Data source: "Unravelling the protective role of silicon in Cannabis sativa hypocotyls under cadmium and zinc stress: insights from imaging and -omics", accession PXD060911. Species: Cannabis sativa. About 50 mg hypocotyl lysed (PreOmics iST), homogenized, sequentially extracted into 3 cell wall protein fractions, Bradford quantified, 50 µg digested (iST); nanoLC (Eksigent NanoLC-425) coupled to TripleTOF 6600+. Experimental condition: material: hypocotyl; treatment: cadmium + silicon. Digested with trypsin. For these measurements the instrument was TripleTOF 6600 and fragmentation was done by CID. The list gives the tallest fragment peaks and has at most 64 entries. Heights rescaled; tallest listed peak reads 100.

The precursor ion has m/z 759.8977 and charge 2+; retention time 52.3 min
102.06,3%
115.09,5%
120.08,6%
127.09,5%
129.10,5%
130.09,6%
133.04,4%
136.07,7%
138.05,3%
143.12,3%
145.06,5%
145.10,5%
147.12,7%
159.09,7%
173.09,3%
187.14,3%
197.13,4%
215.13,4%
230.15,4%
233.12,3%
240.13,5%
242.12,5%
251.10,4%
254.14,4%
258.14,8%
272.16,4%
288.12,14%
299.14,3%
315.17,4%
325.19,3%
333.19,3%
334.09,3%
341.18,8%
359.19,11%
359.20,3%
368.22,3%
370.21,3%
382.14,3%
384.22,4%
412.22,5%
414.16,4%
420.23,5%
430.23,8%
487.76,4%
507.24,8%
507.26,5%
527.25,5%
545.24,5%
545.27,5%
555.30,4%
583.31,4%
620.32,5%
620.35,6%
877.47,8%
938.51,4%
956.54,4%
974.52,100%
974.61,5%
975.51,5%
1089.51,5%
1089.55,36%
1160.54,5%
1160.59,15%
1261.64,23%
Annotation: 129.10 y1-H2O, 130.09 y1-NH3, 145.06 b2, 159.09 W immonium, 173.09 internal-TA, 230.15 a3, 240.13 b3-H2O, 258.14 b3, 272.16 internal-GIT, 288.12 internal-TAD, 333.19 y2, 341.18 b4-H2O, 412.22 b5-H2O, 420.23 y3, 430.23 b5, 487.76 y9++, 507.26 y4, 527.25 b6-H2O, 545.27 y10++, 620.35 y5, 877.47 y8, 956.54 y9-H2O, 974.52 y9, 1089.55 y10, 1160.59 y11, 1261.64 y12
Match: SGITADPSGILSSWK
Conf.: firm, 99%
Mods: none | Calculated monoisotopic mass: 1517.7726 Da | Share of listed intensity explained: 65% | Backbone bonds with an ion: 10 of 14 | Residues the ladder does not order: S1-G2, S8-I10, W14-K15